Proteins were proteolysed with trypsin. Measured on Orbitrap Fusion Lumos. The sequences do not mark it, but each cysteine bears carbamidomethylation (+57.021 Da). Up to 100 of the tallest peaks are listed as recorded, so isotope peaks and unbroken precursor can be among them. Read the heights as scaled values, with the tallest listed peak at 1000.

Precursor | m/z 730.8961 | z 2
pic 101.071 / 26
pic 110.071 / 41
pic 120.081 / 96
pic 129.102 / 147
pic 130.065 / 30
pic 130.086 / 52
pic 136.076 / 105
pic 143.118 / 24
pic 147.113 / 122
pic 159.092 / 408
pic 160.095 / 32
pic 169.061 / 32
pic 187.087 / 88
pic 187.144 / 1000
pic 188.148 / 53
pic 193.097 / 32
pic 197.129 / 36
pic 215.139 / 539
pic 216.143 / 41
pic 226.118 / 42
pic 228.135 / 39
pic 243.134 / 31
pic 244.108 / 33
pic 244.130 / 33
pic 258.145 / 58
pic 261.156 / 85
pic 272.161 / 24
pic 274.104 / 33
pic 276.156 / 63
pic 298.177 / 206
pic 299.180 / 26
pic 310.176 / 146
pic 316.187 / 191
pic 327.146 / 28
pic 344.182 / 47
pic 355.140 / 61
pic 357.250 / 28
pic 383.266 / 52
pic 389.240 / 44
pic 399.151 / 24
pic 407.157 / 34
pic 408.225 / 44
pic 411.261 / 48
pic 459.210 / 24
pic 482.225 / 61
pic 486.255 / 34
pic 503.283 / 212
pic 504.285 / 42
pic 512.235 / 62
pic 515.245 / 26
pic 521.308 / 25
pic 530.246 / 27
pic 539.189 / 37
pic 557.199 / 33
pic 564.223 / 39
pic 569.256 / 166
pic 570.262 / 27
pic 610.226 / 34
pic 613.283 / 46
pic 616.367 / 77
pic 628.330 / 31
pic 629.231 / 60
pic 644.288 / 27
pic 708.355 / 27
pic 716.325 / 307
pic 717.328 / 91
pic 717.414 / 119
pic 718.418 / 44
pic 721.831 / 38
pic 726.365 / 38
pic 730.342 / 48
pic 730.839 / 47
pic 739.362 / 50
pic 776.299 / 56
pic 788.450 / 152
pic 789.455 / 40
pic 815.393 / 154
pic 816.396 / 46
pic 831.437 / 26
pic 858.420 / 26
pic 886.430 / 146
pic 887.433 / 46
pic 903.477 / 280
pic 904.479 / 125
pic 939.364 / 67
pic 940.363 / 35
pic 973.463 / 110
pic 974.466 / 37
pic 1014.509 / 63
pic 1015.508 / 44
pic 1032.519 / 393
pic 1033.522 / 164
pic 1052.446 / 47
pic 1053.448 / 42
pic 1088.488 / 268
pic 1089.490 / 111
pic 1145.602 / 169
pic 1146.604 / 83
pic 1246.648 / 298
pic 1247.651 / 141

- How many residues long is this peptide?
  The peptide has 13 residues.

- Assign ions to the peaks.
  147.11 → y(1) +K
276.16 → y(2) +E
389.24 → y(3) +I
503.28 → y(4) +N
616.37 → y(5) +I
717.41 → y(6) +T
788.45 → y(7) +A
903.48 → y(8) +D
1032.52 → y(9) +E
1145.60 → y(10) +L
1246.65 → y(11) +T
215.14 → b(2) +TL
316.19 → b(3) +T
129.10 → y(1)-18
130.09 → y(1)-17
258.15 → y(2)-18
486.26 → y(4)-17
1014.51 → y(9)-18
197.13 → b(2)-18
298.18 → b(3)-18
411.26 → b(4)-18
726.37 → b(7)-18
187.14 → a(2)
228.14 → internal IN
243.13 → internal LE
344.18 → internal TLE
459.21 → internal TLED
188.15 → a(2) 13C
216.14 → b(2) 13C
299.18 → b(3)-18 13C
504.29 → y(4) 13C
718.42 → y(6) 13C
789.46 → y(7) 13C
904.48 → y(8) 13C
1015.51 → y(9)-18 13C
1033.52 → y(9) 13C
1146.60 → y(10) 13C
1247.65 → y(11) 13C

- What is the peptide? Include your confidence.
    TLTLEDATINIEK, firm, 99%

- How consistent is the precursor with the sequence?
  The error is +0.4 ppm relative to the theoretical m/z of 730.8958.

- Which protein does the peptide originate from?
  Peptidase (CUB97_09605, A0A2M8M370), residues 269 to 281 (not unique: other genes encoding it, 11).

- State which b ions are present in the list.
  b2 and b3.